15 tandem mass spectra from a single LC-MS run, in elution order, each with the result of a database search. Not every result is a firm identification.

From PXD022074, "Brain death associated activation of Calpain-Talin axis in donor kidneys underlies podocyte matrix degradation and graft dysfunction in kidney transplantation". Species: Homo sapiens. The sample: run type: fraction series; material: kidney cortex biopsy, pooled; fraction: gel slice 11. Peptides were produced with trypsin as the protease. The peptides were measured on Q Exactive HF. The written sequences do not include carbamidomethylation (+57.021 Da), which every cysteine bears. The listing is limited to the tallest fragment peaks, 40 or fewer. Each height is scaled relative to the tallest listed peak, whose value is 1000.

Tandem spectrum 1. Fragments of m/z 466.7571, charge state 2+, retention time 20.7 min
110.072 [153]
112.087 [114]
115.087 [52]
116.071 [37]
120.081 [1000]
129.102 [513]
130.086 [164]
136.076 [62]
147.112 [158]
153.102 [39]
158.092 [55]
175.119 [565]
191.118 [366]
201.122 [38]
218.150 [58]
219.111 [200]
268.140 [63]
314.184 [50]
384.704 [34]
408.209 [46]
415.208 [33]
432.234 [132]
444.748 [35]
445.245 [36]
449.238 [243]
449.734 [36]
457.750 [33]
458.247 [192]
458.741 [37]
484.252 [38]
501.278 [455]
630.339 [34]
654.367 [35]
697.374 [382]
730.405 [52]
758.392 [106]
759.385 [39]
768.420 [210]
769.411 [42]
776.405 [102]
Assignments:
112.09,immonium R-NH3
120.08,immonium F
158.09,y1-NH3+
175.12,y1+
191.12,a2+
219.11,b2+
384.70,y7-NH3++
415.21,b4-NH3+
432.23,b4+
457.75,precursor-H2O++
458.25,precursor-NH3++
484.25,y4-NH3+
501.28,y4+
630.34,b6+
697.37,y6-NH3+
758.39,b7+
Possible sequences:
1. FAGRPTQR	90%
PTMs: none
Bond coverage: 4 of 7
Source protein: Dimethylglycine dehydrogenase, mitochondrial (DMGDH, Q9UI17)
Location: 463-470
Order taken from the database: F1-A2, G3-R4, P5-T6

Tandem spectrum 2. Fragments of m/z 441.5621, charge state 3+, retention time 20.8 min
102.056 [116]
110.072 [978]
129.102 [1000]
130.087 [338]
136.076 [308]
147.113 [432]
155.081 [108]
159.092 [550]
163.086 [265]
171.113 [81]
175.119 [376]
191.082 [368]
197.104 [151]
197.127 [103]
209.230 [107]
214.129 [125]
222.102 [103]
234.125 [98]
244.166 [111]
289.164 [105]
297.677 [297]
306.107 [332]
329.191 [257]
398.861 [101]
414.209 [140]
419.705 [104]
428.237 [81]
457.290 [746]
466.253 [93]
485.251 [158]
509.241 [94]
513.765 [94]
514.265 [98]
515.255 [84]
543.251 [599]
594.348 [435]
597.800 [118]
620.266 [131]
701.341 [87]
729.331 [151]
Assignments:
102.06,immonium E
110.07,immonium H
129.10,y1-H2O+
130.09,y1-NH3+
147.11,y1+
159.09,immonium W
197.10,b2-NH3+
214.13,b2+
244.17,y2+
289.16,y5-NH3++
297.68,y5++
414.21,b4+
457.29,y4+
515.26,a5+
543.25,b5+
594.35,y5+
701.34,a6+
729.33,b6+
Possible sequences:
1. GRAEEWHGRPK	99%
PTMs: none
Bond coverage: 7 of 10
Source protein: Interferon regulatory factor 2-binding protein 1 (IRF2BP1, Q8IU81)
Location: 217-227
Order taken from the database: G1-R2, A3-E4, G8-R9

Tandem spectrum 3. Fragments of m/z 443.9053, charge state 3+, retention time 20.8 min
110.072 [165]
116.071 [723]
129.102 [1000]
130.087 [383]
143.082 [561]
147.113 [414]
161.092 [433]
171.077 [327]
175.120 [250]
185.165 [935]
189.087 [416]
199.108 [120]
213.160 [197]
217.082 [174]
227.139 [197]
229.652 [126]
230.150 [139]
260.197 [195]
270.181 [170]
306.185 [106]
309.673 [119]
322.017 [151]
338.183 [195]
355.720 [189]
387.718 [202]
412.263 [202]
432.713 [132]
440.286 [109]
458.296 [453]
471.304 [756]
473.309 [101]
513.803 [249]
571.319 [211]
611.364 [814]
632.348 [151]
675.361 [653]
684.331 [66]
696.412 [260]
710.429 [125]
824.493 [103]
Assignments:
110.07,immonium H
129.10,y1-H2O+
130.09,y1-NH3+
147.11,y1+
161.09,a2+
171.08,b2-H2O+
189.09,b2+
229.65,y4++
260.20,y2+
440.29,y4-H2O+
458.30,y4+
513.80,y9++
571.32,y10++
696.41,y6+
824.49,y7+
Possible sequences:
1. STDTTKTHPTIK	99%
PTMs: none
Bond coverage: 7 of 11
Source protein: Transcription factor p65 (RELA, Q04206)
Location: 51-62
Order taken from the database: S1-T2, T7-H8, P9-T10

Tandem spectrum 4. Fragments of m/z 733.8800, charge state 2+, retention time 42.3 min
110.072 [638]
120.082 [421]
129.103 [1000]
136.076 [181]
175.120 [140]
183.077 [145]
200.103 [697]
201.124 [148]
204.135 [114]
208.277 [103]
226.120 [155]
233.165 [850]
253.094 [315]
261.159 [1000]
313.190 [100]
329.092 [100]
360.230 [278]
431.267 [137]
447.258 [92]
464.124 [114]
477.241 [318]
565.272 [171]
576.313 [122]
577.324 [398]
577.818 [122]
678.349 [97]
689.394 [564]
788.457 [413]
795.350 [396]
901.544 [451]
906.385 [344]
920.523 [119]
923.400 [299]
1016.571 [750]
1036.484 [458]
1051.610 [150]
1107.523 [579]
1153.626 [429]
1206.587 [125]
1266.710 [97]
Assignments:
120.08,immonium F
129.10,y1-H2O+
204.14,y2+
233.17,a2+
261.16,b2+
360.23,b3+
431.27,b4+
447.26,y4+
464.12,int. GCMD
795.35,y7+
906.39,y8-NH3+
923.40,y8+
1036.48,y9+
1107.52,y10+
1206.59,y11+
Possible sequences:
1. LFVALQGCMDKGK	99%
PTMs: only the fixed ones
Bond coverage: 7 of 12
Source protein: Very long-chain specific acyl-CoA dehydrogenase, mitochondrial (ACADVL, P49748)
Location: 470-482
Order taken from the database: L1-F2, G7-M9, D10-K11, G12-K13

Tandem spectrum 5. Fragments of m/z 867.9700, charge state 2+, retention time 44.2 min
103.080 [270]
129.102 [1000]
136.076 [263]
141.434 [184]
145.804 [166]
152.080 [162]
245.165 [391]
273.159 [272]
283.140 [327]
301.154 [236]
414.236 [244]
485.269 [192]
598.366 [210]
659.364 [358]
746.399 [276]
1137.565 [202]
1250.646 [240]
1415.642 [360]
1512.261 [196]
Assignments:
129.10,y1-H2O+
136.08,immonium Y
273.16,a3+
283.14,b3-H2O+
301.15,b3+
414.24,b4+
485.27,b5+
598.37,b6+
659.36,y6+
746.40,y7+
1137.57,y10+
1250.65,y11+
Possible sequences:
1. GDKIAIIYDSPVTNTK	90%
PTMs: none
Bond coverage: 6 of 15
Source protein: Acyl-CoA synthetase short-chain family member 3, mitochondrial (ACSS3, Q9H6R3)
Location: 126-141
Order taken from the database: G1-K3, I7-D9, P11-K16

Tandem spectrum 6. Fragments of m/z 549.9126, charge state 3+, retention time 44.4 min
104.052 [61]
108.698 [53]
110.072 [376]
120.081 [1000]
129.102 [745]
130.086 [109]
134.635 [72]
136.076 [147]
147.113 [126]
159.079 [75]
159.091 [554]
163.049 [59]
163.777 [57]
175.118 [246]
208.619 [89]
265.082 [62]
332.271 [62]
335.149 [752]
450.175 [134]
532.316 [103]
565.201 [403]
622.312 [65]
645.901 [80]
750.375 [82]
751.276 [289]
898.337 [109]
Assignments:
120.08,immonium F
159.09,immonium W
175.12,y1+
335.15,y2+
450.18,y3+
565.20,y4+
622.31,b6+
750.38,b7+
751.28,y5+
Possible sequences:
1. TKFSASQFWDDCR	99%
PTMs: only the fixed ones
Bond coverage: 7 of 12
Source protein: Long-chain fatty acid transport protein 2 (SLC27A2, O14975)
Location: 290-302
Order taken from the database: T1-S6

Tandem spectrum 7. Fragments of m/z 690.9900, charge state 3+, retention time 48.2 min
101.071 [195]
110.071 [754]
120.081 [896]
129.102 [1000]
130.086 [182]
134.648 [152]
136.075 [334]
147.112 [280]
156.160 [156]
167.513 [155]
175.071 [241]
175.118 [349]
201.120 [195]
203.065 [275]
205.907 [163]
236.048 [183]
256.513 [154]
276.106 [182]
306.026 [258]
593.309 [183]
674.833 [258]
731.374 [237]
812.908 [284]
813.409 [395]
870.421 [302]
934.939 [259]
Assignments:
101.07,immonium Q
110.07,immonium H
120.08,immonium F
136.08,immonium Y
175.07,a2+
175.12,y1+
203.07,b2+
593.31,y9++
674.83,y10++
731.37,y11++
812.91,y12++
813.41,y12++ 13C
870.42,y13++
934.94,y14++
Possible sequences:
1. SDEDYLYREELAQFHR	90%
PTMs: none
Bond coverage: 7 of 15
Source protein: NADPH--cytochrome P450 reductase (POR, P16435)
Location: 569-584
Order taken from the database: S1-D2, R8-H15

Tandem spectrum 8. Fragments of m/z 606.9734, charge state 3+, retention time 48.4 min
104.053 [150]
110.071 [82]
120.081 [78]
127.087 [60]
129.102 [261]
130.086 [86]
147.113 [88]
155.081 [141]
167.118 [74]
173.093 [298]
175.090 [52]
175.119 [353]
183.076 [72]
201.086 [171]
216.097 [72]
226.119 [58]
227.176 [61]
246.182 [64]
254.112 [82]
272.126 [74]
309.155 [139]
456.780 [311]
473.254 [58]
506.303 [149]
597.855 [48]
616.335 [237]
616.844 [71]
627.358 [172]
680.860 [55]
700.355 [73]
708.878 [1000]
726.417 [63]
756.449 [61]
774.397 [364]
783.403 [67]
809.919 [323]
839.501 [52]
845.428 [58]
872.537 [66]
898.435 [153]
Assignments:
104.05,immonium M
110.07,immonium H
120.08,immonium F
173.09,a2+
175.12,y1+
183.08,b2-H2O+
201.09,b2+
254.11,b3-H2O+
272.13,b3+
456.78,y7++
506.30,y4+
616.34,y10++
700.36,y12-NH3++
708.88,y12++
756.45,y6+
774.40,y13++
809.92,y14++
845.43,y15++
Possible sequences:
1. EAAMGQGFDRHLFALR	99%
PTMs: none
Bond coverage: 9 of 15
Source protein: Carnitine O-palmitoyltransferase 2, mitochondrial (CPT2, P23786)
Location: 545-560
Order taken from the database: G5-Q6, G7-D9, H11-L12, F13-L15

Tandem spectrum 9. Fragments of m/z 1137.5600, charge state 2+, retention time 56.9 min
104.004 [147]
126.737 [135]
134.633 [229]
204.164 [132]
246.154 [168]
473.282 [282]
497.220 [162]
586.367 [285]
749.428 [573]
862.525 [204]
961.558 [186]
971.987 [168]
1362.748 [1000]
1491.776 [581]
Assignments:
246.15,y2+
473.28,y4+
586.37,y5+
749.43,y6+
1362.75,y12+
1491.78,y13+
Possible sequences:
1. LSASCTYEGENTVLYLQVAR	90%
PTMs: only the fixed ones
Bond coverage: 6 of 19
Source protein: Peroxisomal acyl-coenzyme A oxidase 2 (ACOX2, Q99424)
Location: 430-449
Order taken from the database: L1-Y7, G9-L14, Q17-V18, A19-R20

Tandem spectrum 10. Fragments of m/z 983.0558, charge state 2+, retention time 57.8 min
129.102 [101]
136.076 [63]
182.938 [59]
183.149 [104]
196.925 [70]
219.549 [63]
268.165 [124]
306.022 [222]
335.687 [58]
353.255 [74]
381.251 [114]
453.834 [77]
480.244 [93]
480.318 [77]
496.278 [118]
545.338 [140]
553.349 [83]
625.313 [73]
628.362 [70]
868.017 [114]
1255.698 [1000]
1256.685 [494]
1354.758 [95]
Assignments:
268.17,int. PIG
381.25,int. PIGL
480.24,b5-H2O+
480.32,int. PIGLV
545.34,y5+
628.36,y12++
868.02,y17++
1255.70,y12+
1354.76,y13+
Possible sequences:
1. ETPIGLVPKEGALDLSGLR	60%

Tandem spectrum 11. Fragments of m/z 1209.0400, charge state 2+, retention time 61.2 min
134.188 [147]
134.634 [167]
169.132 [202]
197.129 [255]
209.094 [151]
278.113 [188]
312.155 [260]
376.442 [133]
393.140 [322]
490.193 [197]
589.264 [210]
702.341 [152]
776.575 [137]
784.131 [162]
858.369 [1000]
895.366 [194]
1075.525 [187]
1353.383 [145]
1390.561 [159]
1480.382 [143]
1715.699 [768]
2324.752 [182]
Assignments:
169.13,int. PV-CO
197.13,int. PV
278.11,b2+
312.16,int. DPV
393.14,b3+
490.19,b4+
589.26,b5+
702.34,b6+
858.37,y15++
1390.56,y12+
1715.70,y15+
Possible sequences:
1. NYDPVLPPMPEDIDDEEDSVK	90%
PTMs: none
Bond coverage: 6 of 20
Source protein: MAGUK p55 subfamily member 7 (MPP7, Q5T2T1)
Location: 118-138
Order taken from the database: N1-Y2, P7-M9, P10-K21

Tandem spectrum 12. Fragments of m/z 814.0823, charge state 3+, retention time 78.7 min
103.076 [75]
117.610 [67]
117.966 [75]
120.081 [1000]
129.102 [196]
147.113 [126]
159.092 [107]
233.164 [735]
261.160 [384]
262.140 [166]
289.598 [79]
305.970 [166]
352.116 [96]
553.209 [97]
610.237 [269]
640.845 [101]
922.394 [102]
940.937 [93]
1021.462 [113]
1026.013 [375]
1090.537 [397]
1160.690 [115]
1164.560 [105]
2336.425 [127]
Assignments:
120.08,immonium F
129.10,y1-H2O+
147.11,y1+
233.16,a2+
261.16,b2+
262.14,y2+
553.21,y4+
610.24,y5+
922.39,y8+
1021.46,y9+
1026.01,y18++
1090.54,y19++
Possible sequences:
1. IFEGTNDILRLFVALQGCMDK	90%
PTMs: only the fixed ones
Bond coverage: 8 of 20
Source protein: Very long-chain specific acyl-CoA dehydrogenase, mitochondrial (ACADVL, P49748)
Location: 460-480
Order taken from the database: I1-F2, G4-F12, A14-Q16, C18-M19

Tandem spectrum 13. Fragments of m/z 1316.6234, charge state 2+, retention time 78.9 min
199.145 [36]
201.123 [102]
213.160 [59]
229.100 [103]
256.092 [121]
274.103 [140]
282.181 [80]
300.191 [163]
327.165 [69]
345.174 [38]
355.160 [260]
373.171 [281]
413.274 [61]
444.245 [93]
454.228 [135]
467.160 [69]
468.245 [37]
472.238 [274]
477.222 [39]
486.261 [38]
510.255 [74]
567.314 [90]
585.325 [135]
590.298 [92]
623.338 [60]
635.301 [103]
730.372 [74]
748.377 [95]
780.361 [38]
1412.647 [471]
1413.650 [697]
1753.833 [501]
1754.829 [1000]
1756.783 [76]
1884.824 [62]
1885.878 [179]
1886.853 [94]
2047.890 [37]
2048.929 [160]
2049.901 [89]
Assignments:
199.15,int. VV
201.12,int. TV
213.16,int. VI
229.10,int. MP
256.09,b3-H2O+
274.10,b3+
282.18,int. TVV-H2O
300.19,int. TVV
345.17,a4+
355.16,b4-H2O+
373.17,b4+
413.27,int. TVVI
444.25,a5+
454.23,b5-H2O+
472.24,b5+
477.22,y4+
567.31,b6-H2O+
585.33,b6+
590.30,y5+
730.37,b7-H2O+
748.38,b7+
1412.65,y12+
1413.65,y12+ 13C
1753.83,y15+
1754.83,y15+ 13C
2047.89,y17+
Possible sequences:
1. GDTVVIYMPMIPQAMYTMLACAR	90%
PTMs: only the fixed ones
Bond coverage: 9 of 22
Source protein: Acyl-CoA synthetase short-chain family member 3, mitochondrial (ACSS3, Q9H6R3)
Location: 168-190
Order taken from the database: G1-T3, P9-I11, P12-M18, A20-R23

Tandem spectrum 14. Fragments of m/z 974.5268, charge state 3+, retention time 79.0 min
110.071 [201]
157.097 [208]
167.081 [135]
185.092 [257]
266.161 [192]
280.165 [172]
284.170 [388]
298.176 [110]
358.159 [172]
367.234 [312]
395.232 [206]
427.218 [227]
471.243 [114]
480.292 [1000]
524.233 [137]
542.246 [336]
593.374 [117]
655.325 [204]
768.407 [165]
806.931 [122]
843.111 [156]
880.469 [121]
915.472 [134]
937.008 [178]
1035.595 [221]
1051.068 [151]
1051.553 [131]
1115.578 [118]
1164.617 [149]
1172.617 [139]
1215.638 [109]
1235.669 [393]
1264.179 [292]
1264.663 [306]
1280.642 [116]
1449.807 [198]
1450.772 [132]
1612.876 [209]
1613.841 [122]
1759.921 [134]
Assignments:
110.07,immonium H
157.10,int. PS-CO
167.08,int. PS-H2O
185.09,int. PS
266.16,y2-H2O+
280.17,int. LPS-H2O
284.17,y2+
298.18,int. LPS
358.16,int. LED
367.23,a4+
395.23,b4+
427.22,int. PSLE
471.24,int. LEDL
480.29,y4+
542.25,int. PSLED
593.37,y5+
655.33,int. PSLEDL
806.93,y14++
880.47,y15++
937.01,y16++
1035.60,y9+
1051.07,y18++
1115.58,y19++
1164.62,y10+
1215.64,y21++
1235.67,y11+
1264.18,y22++
1449.81,y13+
1612.88,y14+
1759.92,y15+
Possible sequences:
1. [-17.0265]-QGLLPSLEDLLFYTIAEGQEKIPVHK	99%
PTMs: cyclisation to pyroglutamate on the N-terminus
Bond coverage: 14 of 25
Source protein: Glutaminase kidney isoform, mitochondrial (GLS, O94925)
Location: 133-158
Order taken from the database: Q1-L4, S6-L7, D9-L10, T14-I15, G18-K21, P23-V24, H25-K26

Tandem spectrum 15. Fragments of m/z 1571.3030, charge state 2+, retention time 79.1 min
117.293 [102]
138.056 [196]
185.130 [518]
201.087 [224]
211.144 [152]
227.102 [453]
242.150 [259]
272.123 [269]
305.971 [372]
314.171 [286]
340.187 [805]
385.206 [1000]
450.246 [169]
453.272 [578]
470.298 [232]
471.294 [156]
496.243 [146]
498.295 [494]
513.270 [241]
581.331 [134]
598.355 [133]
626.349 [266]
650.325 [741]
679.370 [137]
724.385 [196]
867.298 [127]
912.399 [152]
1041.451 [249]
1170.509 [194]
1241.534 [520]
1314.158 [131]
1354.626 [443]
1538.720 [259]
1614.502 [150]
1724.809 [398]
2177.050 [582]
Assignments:
185.13,b2+
201.09,int. AE
211.14,int. LP
227.10,int. PE
242.15,int. LQ
272.12,int. AEA
314.17,b3+
340.19,int. PEL
385.21,b4+
450.25,y3+
453.27,int. ELPL
470.30,a5+
498.30,b5+
598.36,a6+
626.35,b6+
650.33,y5+
679.37,int. PELPLE
1041.45,y8+
1170.51,y9+
1241.53,y10+
1314.16,y23-NH3++
1354.63,y11+
1538.72,y13+
1724.81,y15+
2177.05,y19+
Possible sequences:
1. LAEALQPELPLELGEAILAEEFDAEFQR	99%
PTMs: none
Bond coverage: 14 of 27
Source protein: Protein adenylyltransferase SelO, mitochondrial (SELENOO, Q9BVL4)
Location: 389-416
Order taken from the database: L1-A2, P7-L9, P10-L13, G14-E15, A16-I17, E21-D23, A24-E25, F26-R28